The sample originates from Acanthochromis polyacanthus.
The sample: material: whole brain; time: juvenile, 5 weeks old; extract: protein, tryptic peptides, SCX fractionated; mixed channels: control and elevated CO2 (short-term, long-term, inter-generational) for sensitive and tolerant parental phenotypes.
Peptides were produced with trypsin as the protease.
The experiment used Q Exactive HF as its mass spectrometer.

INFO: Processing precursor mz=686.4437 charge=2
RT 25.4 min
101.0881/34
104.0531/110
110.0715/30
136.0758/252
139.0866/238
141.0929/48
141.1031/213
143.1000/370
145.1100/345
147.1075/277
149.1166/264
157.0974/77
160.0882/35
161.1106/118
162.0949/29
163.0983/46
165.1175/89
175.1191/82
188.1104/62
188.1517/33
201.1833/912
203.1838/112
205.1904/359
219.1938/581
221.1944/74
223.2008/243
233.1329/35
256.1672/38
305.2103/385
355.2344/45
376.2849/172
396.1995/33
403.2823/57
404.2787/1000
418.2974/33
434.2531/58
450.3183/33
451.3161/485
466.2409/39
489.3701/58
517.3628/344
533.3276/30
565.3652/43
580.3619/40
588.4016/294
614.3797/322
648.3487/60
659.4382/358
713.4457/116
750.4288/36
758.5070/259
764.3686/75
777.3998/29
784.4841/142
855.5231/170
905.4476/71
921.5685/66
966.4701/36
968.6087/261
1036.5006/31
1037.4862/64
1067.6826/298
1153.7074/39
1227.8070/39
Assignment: [iTRAQ8plex]-VLAAVYK[iTRAQ8plex]
Match probability: 99%
Lower-ranked matches: -
Modifications: an iTRAQ 8-plex tag on the N-terminus and an iTRAQ 8-plex tag on K7 | Chemical formula: C51[13C]14H110N14[15N]2O15 | Theoretical neutral mass: 1370.8747 Da | Share of listed intensity explained: 44% | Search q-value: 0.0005 | Residues whose order the peaks leave open: none
Fragment assignments: y1 = 451.3161, y2 = 614.3797, y3 = 713.4457, y4 = 784.4841, y5 = 855.5231, y6 = 968.6087, b1 = 404.2787, b2 = 517.3628, b3 = 588.4016, b4 = 659.4382, b5 = 758.5070, b6 = 921.5685, a1 = 376.2849, a2 = 489.3701, internal LAA = 256.1672, internal LAAV = 355.2344, immonium Y = 136.0758, whole tag = 305.2103